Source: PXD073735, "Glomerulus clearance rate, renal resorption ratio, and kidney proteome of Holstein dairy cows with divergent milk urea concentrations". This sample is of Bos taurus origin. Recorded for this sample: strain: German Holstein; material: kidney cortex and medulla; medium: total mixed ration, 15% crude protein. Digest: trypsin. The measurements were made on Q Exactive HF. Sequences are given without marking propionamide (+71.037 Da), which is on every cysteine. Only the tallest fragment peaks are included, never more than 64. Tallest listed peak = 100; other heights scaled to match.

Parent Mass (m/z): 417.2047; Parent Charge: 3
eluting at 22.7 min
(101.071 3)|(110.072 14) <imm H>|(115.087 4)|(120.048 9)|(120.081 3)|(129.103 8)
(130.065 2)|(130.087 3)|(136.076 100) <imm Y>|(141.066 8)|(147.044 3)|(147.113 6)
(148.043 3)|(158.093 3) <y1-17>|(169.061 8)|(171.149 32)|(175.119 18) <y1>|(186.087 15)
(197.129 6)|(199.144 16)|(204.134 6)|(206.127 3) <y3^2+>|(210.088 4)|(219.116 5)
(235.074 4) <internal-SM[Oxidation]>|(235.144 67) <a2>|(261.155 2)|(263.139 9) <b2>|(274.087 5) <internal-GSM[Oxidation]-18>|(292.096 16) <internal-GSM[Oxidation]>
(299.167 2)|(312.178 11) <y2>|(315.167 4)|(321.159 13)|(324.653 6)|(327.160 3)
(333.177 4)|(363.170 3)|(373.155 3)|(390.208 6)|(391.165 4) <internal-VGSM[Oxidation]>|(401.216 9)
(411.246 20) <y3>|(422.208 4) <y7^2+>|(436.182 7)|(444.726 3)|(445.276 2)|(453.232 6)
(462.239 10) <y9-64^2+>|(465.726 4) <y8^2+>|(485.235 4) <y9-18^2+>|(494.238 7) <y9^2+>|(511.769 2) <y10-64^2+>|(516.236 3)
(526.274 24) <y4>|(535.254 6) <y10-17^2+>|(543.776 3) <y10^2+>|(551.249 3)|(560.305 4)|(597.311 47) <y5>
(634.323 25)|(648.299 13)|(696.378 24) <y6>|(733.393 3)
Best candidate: YVGSM[Oxidation]VADVHR
Conf.: very high
Alternatives: nothing close
Calculated mass: 1248.5921 Da | Mass error: +0.1 ppm | Share of listed intensity explained: 60% | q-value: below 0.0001